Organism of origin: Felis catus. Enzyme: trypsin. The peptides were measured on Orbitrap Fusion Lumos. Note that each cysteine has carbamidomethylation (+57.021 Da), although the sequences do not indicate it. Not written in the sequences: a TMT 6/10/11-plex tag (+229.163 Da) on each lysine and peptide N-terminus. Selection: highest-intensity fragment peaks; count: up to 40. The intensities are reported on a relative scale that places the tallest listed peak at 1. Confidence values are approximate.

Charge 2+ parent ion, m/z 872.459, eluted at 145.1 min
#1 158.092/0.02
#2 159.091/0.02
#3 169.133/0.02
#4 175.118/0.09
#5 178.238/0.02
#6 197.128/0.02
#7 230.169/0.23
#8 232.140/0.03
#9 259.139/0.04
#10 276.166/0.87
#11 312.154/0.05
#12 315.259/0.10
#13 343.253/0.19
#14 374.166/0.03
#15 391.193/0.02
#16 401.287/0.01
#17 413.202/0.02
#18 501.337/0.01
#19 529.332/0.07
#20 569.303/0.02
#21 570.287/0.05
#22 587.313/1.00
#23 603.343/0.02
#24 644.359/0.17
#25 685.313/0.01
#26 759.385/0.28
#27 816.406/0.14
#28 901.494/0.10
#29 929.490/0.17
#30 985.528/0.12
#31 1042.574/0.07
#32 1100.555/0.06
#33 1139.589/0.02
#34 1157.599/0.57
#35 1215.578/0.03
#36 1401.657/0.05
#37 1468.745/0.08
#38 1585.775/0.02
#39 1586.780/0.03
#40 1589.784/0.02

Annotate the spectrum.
{"y1 +R": 175.118, "y2 +T": 276.166, "y3 +D": 391.193, "y5 +PV": 587.313, "y9": 985.528, "y10 +D": 1100.555, "y11 +D": 1215.578, "y12 +W": 1401.657, "b1 +L": 343.253, "b2 +W": 529.332, "b3 +D": 644.359, "b4 +D": 759.385, "b5 +G": 816.406, "b6 +I": 929.490, "b7 +I": 1042.574, "b8 +D": 1157.599, "b11 +PVD": 1468.745, "y1-NH3": 158.092, "y2-NH3": 259.139, "y3-NH3": 374.166, "y5-H2O": 569.303, "y5-NH3": 570.287, "y6-NH3": 685.313, "b8-H2O": 1139.589, "a1": 315.259, "a2": 501.337, "a6": 901.494, "int(PV-CO)": 169.133, "int(PV)": 197.128, "int(DPV)": 312.154, "int(PVDT)": 413.202, "imm(W)": 159.091, "intact tag": 230.169}

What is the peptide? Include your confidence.
1. LWDDGIIDPVDTR (prob. 99%)

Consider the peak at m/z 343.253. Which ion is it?
The ion b1 gives the peak at m/z 343.253; it corresponds to the first residue (L), charge 1+.

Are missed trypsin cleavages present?
No missed sites.

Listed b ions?
b1, b2, b3, b4, b5, b6, b7, b8 and b11.

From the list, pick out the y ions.
y1, y2, y3, y5, y9, y10, y11 and y12.